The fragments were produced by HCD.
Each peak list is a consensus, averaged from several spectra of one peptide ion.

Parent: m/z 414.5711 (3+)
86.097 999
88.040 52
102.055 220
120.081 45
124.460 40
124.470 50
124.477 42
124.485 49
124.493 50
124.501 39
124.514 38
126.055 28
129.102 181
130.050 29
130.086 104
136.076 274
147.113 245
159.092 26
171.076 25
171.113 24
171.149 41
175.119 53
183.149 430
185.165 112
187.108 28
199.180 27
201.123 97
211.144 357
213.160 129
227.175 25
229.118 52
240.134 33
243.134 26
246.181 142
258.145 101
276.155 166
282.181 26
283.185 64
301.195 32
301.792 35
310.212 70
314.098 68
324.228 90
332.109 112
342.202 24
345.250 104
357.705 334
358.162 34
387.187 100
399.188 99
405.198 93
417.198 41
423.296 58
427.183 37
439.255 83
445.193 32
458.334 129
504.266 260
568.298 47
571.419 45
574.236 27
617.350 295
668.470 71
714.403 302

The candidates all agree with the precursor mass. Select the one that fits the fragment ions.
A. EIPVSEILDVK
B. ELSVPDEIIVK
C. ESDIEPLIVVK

Choice C (ESDIEPLIVVK).

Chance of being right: 99%
Ion assignments: 147.113 [y1], 246.181 [y2], 345.250 [y3], 458.334 [y4], 571.419 [y5], 668.470 [y6], 332.109 [b3], 445.193 [b4], 574.236 [b5], 129.102 [y1-H2O], 130.086 [y1-NH3], 314.098 [b3-H2O], 427.183 [b4-H2O], 102.055 [a1], 417.198 [a4], 324.228 [int(PLI)], 358.162 [int(DIE)], 423.296 [int(PLIV)], 86.097 [imm L/I], 88.040 [imm D]